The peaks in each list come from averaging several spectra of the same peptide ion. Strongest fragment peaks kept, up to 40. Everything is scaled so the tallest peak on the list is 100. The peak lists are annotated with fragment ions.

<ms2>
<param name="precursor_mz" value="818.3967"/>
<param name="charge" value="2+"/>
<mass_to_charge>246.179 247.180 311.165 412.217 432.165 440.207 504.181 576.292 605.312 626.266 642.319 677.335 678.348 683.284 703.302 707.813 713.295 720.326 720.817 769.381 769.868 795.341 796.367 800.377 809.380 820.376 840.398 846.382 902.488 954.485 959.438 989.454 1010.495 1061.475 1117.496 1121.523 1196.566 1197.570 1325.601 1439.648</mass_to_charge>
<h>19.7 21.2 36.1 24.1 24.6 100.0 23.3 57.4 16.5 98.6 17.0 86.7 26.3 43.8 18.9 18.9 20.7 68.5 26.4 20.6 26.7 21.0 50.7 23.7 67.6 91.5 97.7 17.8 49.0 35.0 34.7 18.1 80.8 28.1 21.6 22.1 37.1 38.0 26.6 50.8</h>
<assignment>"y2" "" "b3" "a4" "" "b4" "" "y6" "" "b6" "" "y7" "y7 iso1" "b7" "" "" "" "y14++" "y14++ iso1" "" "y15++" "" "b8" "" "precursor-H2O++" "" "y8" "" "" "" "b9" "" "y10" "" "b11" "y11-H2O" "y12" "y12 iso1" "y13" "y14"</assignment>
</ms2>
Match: PVNEGEGLYTGTGDVK
Confidence in the match: 0.99
Modified residues: none; Elemental formula: C70H110N18O27; Monoisotopic mass: 1634.7788 Da; Bond coverage: 11 of 15; Residues whose order the peaks leave open: G5-E6, T12-D14, V15-K16

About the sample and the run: Organism of origin: Zea mays. MS/MS fragmentation: CID.